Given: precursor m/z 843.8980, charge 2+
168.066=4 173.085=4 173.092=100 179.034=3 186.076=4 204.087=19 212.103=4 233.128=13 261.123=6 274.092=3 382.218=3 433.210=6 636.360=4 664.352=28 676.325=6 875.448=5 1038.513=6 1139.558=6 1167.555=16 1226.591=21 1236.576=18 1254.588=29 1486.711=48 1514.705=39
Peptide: GPARGPQPNYESPYPG
Conf.: confident, 99%
Mods: none
Chemical formula: C75H107N21O24
Calculated mass: 1685.7798 Da
Explained intensity: 91%
Backbone bonds with an ion: 8 of 15
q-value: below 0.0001
Organism: Mus musculus
Precursor neutral mass: 1685.781 Da
Identified fragments:
168.066=4(?) 173.085=4(?) 173.092=100(y2) 179.034=3(?) 186.076=4(?) 204.087=19(?) 212.103=4(internal PN) 233.128=13(internal PY-CO) 261.123=6(internal PY) 274.092=3(?) 382.218=3(b4) 433.210=6(y4) 636.360=4(a7) 664.352=28(b7) 676.325=6(b13²⁺) 875.448=5(b9) 1038.513=6(b10) 1139.558=6(a11) 1167.555=16(b11) 1226.591=21(a12) 1236.576=18(b12-H2O) 1254.588=29(b12) 1486.711=48(a14) 1514.705=39(b14)

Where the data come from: Digestion protocol: none (no protease). Instrument for these spectra: Q Exactive.